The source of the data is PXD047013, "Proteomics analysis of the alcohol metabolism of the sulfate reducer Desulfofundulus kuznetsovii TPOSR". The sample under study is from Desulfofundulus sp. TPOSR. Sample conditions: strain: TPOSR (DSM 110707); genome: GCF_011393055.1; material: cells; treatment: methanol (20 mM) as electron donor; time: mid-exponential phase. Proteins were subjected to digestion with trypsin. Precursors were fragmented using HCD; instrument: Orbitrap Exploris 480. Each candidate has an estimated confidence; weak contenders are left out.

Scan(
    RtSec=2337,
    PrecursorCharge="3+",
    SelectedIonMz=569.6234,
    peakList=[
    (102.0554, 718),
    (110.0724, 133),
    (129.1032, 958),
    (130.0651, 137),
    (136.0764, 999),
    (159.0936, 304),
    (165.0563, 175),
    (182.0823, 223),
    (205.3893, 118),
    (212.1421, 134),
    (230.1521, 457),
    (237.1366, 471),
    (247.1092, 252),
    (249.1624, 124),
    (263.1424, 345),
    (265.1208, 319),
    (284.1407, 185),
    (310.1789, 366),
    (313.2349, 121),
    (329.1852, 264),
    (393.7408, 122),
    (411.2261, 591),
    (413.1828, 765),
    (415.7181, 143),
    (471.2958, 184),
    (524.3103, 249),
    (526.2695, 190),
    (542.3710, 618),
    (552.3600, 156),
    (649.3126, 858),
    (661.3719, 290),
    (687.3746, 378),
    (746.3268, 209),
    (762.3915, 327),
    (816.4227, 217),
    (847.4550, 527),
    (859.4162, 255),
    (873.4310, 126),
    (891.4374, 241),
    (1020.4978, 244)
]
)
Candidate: VHPWEIEEYLTKY - tentative, 50%; VHPWELEEYLTKY - tentative, 50%
The sequence fits with Ile and with Leu.
Observed mass: 1705.848 Da
Annotation (best match): 136.0764 (imm Y); 649.3126 (b_5); 413.1828 (internal PWE); 102.0554 (imm E); 411.2261 (y_3); 237.1366 (b_2); 230.1521 (internal TK); 687.3746 (y_5); 310.1789 (y_2); 762.3915 (b_6); 159.0936 (imm W); 524.3103 (y_4); 1020.4978 (b_8); 891.4374 (b_7); 182.0823 (y_1); 816.4227 (y_6); 526.2695 (internal PWEI); 284.1407 (internal PW); 212.1421 (internal TK-H2O); 110.0724 (imm H); 873.4310 (b_7-H2O)